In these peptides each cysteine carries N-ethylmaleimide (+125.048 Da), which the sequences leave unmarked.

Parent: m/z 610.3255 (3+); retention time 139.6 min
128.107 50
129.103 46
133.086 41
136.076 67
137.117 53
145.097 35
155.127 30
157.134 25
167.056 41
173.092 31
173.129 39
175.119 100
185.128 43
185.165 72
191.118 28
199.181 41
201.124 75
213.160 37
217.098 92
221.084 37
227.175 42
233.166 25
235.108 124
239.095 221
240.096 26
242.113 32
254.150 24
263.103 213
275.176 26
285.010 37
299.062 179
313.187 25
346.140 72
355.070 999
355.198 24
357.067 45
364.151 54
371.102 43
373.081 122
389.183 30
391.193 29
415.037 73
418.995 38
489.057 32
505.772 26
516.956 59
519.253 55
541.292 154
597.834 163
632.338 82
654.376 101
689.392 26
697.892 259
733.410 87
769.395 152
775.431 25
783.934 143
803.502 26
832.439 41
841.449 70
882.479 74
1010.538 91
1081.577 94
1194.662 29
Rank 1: FDTASLLAQLHLQTDR, 99%
Chemical formula: C80H129N23O26; Calculated mass: 1827.9479 Da; Error: +3.7 ppm; Cleavages seen: 14 of 15; Source protein: MAU2 chromatid cohesion factor homolog (Mau2, Q9VFC0); Organism: Drosophila melanogaster; Order not fixed by the main ion series: T14-D15
Fragment ions:
175.119	y1
391.193	y3
519.253	y4
632.338	y5
769.395	y6
882.479	y7
1010.538	y8
505.772	y8^2+
1081.577	y9
541.292	y9^2+
1194.662	y10
597.834	y10^2+
654.376	y11^2+
697.892	y12^2+
733.410	y13^2+
783.934	y14^2+
841.449	y15^2+
263.103	b2
364.151	b3
832.439	y15-H2O^2+
346.140	b3-H2O
235.108	a2
145.097	int TA-CO
157.134	int LA-CO
173.092	int TA
173.129	int SL-CO
185.128	int LA
199.181	int LL-CO
201.124	int SL
227.175	int LL
313.187	int LAQ

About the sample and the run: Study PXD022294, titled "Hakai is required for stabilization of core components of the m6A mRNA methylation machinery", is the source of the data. This sample is of Drosophila melanogaster origin. Sample details: strain: S2R+; material: cells; silac mix: Hakai knockdown (heavy) vs lacZ control knockdown (light), forward. Protein digestion was performed with trypsin. Precursors were fragmented using HCD; instrument: Q Exactive Plus.